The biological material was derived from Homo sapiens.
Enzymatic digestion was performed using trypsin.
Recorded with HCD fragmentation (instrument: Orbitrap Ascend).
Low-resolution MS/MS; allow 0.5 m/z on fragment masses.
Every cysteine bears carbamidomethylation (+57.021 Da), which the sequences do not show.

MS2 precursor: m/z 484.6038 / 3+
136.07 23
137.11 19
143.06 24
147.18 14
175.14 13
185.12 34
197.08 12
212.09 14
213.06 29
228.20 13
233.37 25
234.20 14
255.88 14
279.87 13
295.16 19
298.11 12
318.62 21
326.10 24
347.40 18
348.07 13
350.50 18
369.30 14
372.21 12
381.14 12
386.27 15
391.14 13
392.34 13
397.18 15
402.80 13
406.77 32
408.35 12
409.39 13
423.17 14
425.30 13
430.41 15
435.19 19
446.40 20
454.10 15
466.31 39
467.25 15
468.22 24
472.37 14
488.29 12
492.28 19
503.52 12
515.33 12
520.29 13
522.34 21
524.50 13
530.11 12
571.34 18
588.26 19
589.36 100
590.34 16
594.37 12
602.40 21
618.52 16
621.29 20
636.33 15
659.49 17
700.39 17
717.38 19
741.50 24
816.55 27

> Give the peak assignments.
185.12 y1 | 298.11 y2 | 435.19 y3 | 492.28 y4 | 589.36 y5 | 717.38 y6 | 816.55 y7 | 212.09 b2 | 636.33 b6 | 318.62 b6^2+ | 571.34 y5-18 | 590.34 y5 isotope

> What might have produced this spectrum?
NPPDIVVQPGHIR[+10.0083] (prob. 0.99)